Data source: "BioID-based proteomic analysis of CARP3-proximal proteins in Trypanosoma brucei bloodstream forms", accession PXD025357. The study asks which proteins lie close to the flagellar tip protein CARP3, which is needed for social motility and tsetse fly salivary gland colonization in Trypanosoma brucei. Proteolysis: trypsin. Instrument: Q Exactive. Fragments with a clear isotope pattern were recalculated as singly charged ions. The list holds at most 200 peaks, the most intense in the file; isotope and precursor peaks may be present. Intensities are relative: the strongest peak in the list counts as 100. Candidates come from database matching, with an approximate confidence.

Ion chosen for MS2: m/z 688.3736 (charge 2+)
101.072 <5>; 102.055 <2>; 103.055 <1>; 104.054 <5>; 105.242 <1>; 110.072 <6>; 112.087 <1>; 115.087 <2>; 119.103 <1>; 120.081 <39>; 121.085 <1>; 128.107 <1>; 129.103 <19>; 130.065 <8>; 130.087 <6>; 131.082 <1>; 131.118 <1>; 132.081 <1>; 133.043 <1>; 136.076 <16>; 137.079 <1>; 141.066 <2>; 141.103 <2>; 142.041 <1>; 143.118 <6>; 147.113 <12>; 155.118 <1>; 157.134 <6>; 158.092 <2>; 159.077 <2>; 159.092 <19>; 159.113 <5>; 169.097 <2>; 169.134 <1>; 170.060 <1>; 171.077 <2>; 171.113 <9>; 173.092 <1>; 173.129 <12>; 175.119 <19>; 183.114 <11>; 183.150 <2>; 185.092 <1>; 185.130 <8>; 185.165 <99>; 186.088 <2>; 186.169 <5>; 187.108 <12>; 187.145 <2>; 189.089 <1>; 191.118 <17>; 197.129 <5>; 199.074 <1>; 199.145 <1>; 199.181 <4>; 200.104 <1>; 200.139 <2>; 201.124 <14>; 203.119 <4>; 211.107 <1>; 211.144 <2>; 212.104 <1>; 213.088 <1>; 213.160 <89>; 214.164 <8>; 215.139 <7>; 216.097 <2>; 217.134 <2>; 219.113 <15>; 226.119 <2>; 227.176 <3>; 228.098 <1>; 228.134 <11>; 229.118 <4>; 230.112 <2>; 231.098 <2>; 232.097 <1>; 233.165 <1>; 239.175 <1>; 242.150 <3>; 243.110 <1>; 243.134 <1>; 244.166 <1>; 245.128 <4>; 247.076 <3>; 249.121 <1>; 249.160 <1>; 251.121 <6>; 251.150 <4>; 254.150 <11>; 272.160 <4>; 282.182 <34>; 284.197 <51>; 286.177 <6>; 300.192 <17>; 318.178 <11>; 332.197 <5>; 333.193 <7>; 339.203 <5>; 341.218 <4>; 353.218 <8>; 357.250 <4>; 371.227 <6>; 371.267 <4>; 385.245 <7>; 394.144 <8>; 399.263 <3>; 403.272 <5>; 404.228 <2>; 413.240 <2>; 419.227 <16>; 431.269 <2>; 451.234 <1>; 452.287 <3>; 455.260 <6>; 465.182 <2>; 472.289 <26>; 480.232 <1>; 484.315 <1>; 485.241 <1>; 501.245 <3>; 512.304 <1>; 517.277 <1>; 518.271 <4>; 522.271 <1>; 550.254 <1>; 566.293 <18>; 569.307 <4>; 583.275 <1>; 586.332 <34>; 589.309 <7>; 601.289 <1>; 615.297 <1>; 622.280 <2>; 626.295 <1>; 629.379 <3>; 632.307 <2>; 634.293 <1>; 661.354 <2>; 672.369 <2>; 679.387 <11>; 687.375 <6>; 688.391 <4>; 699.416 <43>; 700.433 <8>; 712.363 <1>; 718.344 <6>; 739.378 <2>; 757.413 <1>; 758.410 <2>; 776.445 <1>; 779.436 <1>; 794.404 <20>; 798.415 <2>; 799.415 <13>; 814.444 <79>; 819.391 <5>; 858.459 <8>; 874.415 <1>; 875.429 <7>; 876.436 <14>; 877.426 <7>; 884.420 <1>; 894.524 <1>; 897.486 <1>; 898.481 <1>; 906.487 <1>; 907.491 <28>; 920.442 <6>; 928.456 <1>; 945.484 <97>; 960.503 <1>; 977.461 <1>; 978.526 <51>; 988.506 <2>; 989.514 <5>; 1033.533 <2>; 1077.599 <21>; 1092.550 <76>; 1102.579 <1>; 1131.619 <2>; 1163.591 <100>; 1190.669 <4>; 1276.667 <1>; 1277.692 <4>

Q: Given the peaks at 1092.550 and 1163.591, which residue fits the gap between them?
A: For a gap of 71.041, the match is alanine (A), with residue mass 71.037.

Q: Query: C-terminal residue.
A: Arginine, i.e. R.

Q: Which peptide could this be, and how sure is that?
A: VLAFMDINPLSR
Probability correct: 99%

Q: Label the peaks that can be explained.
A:
ion	m/z
imm. M	104.054
imm. R-NH3	112.087
imm. F	120.081
imm. F iso1	121.085
internal LA-CO	157.134
y1-NH3	158.092
internal LS-CO	173.129
y1	175.119
internal LS-H2O	183.114
internal PL-CO	183.150
internal LA	185.130
a2	185.165
a2 iso1	186.169
internal AF-CO	191.118
internal IN-CO	200.139
internal LS	201.124
internal PL	211.144
internal NP	212.104
b2	213.160
b2 iso1	214.164
internal AF	219.113
internal IN	228.134
internal DI	229.118
internal MD	247.076
b3	284.197
internal LAF	332.197
internal FMD	394.144
a4	403.272
b4	431.269
y4-NH3	455.260
internal AFMD	465.182
y4	472.289
y5-NH3	569.307
y5	586.332
y6	699.416
y7	814.444
y8-NH3	928.456
y8	945.484
y9	1092.550
y10	1163.591
y11	1276.667